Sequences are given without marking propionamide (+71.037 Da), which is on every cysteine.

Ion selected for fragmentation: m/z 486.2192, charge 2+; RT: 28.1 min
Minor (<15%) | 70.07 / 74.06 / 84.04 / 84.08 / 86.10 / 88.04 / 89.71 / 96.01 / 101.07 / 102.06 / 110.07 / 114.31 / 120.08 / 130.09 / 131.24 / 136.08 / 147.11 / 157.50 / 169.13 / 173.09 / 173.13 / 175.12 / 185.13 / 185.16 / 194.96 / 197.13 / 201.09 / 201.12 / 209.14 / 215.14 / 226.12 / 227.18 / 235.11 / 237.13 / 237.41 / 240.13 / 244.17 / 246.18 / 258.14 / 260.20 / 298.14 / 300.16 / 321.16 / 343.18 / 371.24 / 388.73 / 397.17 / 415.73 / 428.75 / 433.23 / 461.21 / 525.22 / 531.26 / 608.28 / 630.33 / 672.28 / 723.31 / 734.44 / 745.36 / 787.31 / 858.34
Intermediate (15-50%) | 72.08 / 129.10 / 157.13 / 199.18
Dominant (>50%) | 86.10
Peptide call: IADFGM(ox)CK
P(correct): 98%
Alternative assignments: none close
Modified residues: oxidation on M6
Monoisotopic mass: 970.4252 Da
Error: -1.4 ppm
Bond coverage: 6 of 7
Residues whose order the peaks leave open: G5-M6
Matched peaks: {"y1": 147.11, "y2": 321.16, "y4": 525.22, "y5": 672.28, "y6": 787.31, "y7": 858.34, "b2": 185.13, "b3": 300.16, "y1-H2O": 129.10, "y1-NH3": 130.09, "y4-CH4SO": 461.21, "y6-CH4SO": 723.31, "a2": 157.13, "K-NH3 immonium": 84.08, "L/I immonium": 86.10, "D immonium": 88.04, "F immonium": 120.08}

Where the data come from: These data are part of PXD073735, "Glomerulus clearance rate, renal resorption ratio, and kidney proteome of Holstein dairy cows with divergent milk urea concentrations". The sample material stems from Bos taurus. Experimental condition: strain: German Holstein; material: kidney cortex and medulla; medium: total mixed ration, 15% crude protein. Peptides were produced with trypsin as the protease. Source instrument: Q Exactive HF.